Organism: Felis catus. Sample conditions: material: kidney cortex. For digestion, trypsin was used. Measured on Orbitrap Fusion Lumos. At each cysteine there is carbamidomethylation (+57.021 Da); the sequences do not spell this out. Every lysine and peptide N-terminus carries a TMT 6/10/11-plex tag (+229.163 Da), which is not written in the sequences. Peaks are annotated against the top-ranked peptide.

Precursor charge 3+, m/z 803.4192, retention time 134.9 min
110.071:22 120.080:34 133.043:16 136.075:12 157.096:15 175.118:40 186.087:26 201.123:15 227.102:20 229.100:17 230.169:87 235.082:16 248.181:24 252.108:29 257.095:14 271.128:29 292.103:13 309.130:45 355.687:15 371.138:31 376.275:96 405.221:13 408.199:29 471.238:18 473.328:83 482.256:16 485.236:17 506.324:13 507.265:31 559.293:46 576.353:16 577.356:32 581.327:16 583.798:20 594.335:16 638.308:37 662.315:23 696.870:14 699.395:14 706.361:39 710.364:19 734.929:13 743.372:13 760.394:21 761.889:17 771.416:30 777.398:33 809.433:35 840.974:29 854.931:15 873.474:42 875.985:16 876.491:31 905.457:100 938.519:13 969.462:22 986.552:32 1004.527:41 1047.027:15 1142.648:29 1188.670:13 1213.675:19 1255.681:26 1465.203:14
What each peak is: imm. H = 110.071; imm. C(cam) = 133.043; y1 = 175.118; whole tag = 230.169; b4++ = 355.687; b5++ = 405.221; b2 = 482.256; b6++ = 485.236; b3 = 581.327; b10++ = 662.315; b4 = 710.364; y6-NH3 = 743.372; y6 = 760.394; b5 = 809.433; y7 = 873.474; y16-H2O++ = 905.457; b6 = 969.462; y8 = 986.552; y10 = 1142.648; y11 = 1213.675
Candidate: DHVEVCPEAGVIIQELSQR (confidence 0.99)
Modifications: only the fixed ones; Chemical formula: C100[13C]4H171N28[15N]O34S; Explained intensity: 34%; Backbone bonds with an ion: 12 of 18; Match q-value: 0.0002; From protein: Protein arginine methyltransferase NDUFAF7 (NDUFAF7, A0ABI7XIX0); Taxon: Felis catus; Neutral mass: 2407.236 Da; Order not fixed by the main ion series: D1-H2, P7-E8, Q14-Q18